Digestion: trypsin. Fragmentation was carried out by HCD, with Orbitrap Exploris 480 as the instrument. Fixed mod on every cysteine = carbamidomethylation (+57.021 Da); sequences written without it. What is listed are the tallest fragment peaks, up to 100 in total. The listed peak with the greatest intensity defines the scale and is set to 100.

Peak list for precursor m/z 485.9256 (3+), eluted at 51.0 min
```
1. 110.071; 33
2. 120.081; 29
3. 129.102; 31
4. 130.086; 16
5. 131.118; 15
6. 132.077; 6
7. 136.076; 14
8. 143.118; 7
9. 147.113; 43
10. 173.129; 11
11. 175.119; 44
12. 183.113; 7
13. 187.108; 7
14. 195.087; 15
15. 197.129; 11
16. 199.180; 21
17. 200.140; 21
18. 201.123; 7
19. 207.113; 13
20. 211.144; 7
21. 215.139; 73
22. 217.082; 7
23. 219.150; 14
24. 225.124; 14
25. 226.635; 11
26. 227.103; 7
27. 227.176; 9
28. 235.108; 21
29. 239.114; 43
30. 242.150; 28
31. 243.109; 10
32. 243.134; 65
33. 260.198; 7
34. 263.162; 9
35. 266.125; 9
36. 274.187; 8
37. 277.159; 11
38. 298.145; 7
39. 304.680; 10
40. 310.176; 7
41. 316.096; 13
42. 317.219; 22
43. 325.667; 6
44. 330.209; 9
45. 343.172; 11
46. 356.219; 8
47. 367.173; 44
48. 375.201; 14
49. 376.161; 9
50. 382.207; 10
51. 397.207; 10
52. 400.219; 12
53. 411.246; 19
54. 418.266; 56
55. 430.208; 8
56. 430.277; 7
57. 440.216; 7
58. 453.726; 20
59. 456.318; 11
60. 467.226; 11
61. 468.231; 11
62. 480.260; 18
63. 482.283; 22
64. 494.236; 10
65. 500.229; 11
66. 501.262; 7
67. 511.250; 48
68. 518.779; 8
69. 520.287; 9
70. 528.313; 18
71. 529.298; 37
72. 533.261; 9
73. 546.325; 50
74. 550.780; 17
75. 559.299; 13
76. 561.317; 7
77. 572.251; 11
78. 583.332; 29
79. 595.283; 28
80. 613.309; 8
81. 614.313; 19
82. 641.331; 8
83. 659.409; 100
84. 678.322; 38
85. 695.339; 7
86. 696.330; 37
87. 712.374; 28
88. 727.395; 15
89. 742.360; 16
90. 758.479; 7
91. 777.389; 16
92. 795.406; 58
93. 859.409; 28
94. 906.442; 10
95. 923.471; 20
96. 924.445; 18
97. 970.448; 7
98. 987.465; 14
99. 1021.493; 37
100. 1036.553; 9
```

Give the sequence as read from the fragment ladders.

From precursor m/z 485.9256 and charge 3+, the neutral mass comes to 1454.755 Da.

The y series goes from the C-terminus, and its starting value is water plus a proton (19.018):
y1 175.119: +156.101 = R
y2 274.187: +99.068 = V
y3 411.246: +137.059 = H
y4 482.283: +71.037 = A
y5 583.332: +101.049 = T
y6 712.374: +129.042 = E
y7 859.409: +147.035 = M(+15.99)
y8 987.465: +128.056 = Q
Delta (MH+ - last y): 468.30 = a gap, not read here

Stepping through the b ions from the N-terminus, beginning from a proton (1.007):
b2 243.134: +242.127 = a gap that fits E + L/I, or K + N (order open)
b3 356.219: +113.085 = L/I

Across the two ladders, b 356.219 to the complement of y 987.465: 113.09 = L/I

The steps fix {242.127}LLQM(+15.99)ETAHVR, where a mass stands for residues that they leave open. L = Leu or Ile.

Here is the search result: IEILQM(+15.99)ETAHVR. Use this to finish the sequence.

- IE: calculated 242.127, observed 242.127
Total: 1454.755 Da calculated, 1454.755 Da from the precursor.

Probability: 99%
Interpreted peaks: {"175.12": "y1 +R", "274.19": "y2 +V", "411.25": "y3 +H", "482.28": "y4 +A", "583.33": "y5 +T", "712.37": "y6 +E", "859.41": "y7 +M(+15.99)", "430.21": "y7^2", "987.47": "y8 +Q", "494.24": "y8^2", "550.78": "y9^2 +L", "243.13": "b2 +IE", "356.22": "b3 +I", "641.33": "b11^2", "795.41": "y7-64", "923.47": "y8-64", "970.45": "y8-17", "1036.55": "y9-64", "518.78": "y9-64^2", "225.12": "b2-18", "215.14": "a2", "110.07": "immonium H"}
Further peaks fit a co-eluting peptide: THQIDTVIQTGIK, 3+, precursor 485.27. Ions: y1 147.11, b2 239.11, y2 260.20, y3 317.22, b3 367.17, y4 418.27, b4 480.26, y5 546.33, b5 595.28, y6 659.41, b6 696.33, y7 758.48